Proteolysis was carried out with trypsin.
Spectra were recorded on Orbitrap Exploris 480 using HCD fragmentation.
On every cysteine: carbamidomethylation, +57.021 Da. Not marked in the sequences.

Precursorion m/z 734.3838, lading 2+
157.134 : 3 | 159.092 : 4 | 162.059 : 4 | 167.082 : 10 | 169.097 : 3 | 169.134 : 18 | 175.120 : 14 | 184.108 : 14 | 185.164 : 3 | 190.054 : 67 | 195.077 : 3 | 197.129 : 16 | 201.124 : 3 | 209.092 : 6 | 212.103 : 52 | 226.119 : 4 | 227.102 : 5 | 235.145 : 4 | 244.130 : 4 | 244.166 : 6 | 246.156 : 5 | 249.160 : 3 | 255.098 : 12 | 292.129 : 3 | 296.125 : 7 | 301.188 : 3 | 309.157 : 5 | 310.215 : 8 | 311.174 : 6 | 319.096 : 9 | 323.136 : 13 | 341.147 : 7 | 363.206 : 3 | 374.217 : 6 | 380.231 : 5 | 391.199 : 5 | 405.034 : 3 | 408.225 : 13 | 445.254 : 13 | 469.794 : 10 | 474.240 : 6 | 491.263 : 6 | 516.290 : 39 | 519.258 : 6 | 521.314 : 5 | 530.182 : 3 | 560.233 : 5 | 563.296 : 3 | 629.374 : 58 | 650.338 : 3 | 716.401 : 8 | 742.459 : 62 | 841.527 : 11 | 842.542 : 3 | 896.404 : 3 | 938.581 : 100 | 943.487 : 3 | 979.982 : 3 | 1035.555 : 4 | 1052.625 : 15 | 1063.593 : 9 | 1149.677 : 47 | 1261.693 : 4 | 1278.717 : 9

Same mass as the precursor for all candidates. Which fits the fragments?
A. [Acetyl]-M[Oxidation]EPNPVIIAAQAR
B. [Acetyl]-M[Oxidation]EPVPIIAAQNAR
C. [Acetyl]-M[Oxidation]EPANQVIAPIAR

The answer is A, [Acetyl]-M[Oxidation]EPNPVIIAAQAR. b and y ions matched: 15 for A, 7 for B and 7 for C.

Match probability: 99%
Peak identities: y9 = 938.581 | b1 = 190.054 | y7 = 742.459 | y6 = 629.374 | PN internal = 212.103 | y11 = 1149.677 | y5 = 516.290 | PV-CO internal = 169.134 | PV internal = 197.129 | y10 = 1052.625 | PN-CO internal = 184.108 | y1 = 175.120 | PNPV internal = 408.225 | y4 = 445.254 | EPN-H2O internal = 323.136 | b2-CH4SO = 255.098 | y8 = 841.527 | y9(2+) = 469.794 | y12 = 1278.717 | b2 = 319.096 | PVI internal = 310.215 | EPN internal = 341.147 | y3 = 374.217 | EP-H2O internal = 209.092 | NPV internal = 311.174 | y2 = 246.156 | EP internal = 227.102 | PNP internal = 309.157 | y12-NH3 = 1261.693 | a1 = 162.059